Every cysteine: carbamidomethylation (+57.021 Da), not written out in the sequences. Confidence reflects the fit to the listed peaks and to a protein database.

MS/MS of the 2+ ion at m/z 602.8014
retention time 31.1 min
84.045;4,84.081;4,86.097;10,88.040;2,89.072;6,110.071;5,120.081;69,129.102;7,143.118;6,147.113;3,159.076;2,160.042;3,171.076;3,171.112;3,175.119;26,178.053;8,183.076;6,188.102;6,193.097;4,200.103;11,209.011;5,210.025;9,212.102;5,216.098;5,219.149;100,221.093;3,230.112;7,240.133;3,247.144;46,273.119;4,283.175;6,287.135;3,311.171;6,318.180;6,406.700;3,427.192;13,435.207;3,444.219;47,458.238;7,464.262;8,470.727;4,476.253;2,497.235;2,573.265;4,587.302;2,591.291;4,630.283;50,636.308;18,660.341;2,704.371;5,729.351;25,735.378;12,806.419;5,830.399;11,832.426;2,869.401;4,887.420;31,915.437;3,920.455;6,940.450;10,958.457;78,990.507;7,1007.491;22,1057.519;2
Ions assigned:
175.119,y1
444.219,y4
573.265,y5
630.283,y6
729.351,y7
830.399,y8
887.420,y9
958.457,y10
1057.519,y11
247.144,b2
318.180,b3
476.253,b5
273.119,y2-NH3
427.192,y4-NH3
406.700,y8-H2O++
869.401,y9-H2O
435.207,y9-H2O++
940.450,y10-H2O
470.727,y10-H2O++
458.238,b5-H2O
219.149,a2
143.118,int. VA-CO
159.076,int. GT
171.112,int. VA
212.102,int. AGT-H2O
230.112,int. AGT
84.045,imm E-H2O
88.040,imm D
120.081,imm F
Top hit: FVAGTVGEPGDR [99%]
Mods: none
Calculated monoisotopic mass: 1203.5884 Da
Cleavages seen: 9 of 11
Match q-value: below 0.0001
Observed mass: 1203.588 Da
Residues the ladder does not order: P9-D11
Further peaks fit a co-eluting peptide: AQSNAVGDAFAR, 2+, precursor 603.80. Ions: b2 200.103, b3 287.135, y4 464.262, y6 636.308, y7 735.378, y8 806.419, y9 920.455, y10 1007.491

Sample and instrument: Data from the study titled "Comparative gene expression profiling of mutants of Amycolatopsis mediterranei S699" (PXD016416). organism=Amycolatopsis mediterranei S699. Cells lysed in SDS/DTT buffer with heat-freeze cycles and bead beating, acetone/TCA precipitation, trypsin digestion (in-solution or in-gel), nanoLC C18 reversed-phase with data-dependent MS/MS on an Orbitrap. Recorded for this sample: material: cells. Proteins were subjected to digestion with trypsin. Source instrument: Q Exactive.